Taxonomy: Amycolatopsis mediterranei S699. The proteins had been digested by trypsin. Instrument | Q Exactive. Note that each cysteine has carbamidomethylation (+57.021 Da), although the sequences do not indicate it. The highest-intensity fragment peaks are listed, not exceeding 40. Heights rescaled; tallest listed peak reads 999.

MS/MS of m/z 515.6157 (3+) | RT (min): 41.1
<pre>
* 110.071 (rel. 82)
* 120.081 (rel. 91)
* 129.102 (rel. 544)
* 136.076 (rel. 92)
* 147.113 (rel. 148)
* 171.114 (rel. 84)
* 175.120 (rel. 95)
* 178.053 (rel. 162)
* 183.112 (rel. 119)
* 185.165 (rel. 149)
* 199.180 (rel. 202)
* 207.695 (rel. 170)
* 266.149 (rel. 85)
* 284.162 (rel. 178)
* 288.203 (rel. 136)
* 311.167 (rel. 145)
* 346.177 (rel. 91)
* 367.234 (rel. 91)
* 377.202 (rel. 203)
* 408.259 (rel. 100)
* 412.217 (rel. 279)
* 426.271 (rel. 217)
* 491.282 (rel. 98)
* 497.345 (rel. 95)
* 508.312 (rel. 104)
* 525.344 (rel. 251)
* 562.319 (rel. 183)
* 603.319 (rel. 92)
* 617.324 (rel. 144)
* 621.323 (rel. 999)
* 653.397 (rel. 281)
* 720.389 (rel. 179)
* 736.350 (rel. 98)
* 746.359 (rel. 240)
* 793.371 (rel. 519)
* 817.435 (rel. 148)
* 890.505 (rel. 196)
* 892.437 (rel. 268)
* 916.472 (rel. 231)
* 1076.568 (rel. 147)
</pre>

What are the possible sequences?
KLPSVQVGDPFTEK
P(correct): 0.99

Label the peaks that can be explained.
147.113 y1 +K, 377.202 y3 +TE, 621.323 y5 +PF, 311.167 y5++, 736.350 y6 +D, 793.371 y7 +G, 892.437 y8 +V, 426.271 b4, 525.344 b5 +V, 653.397 b6 +Q, 129.102 y1-H2O, 603.319 y5-H2O, 408.259 b4-H2O, 508.312 b5-NH3, 497.345 a5, 266.149 internal PSV-H2O, 284.162 internal PSV, 346.177 internal PFT, 412.217 internal PSVQ, 120.081 F immonium
Likely interfering peptide: ILDKWGLSAAGSVTK/3 at m/z 515.96, with 491.282 y5, 562.319 y6, 720.389 y8, 1076.568 y11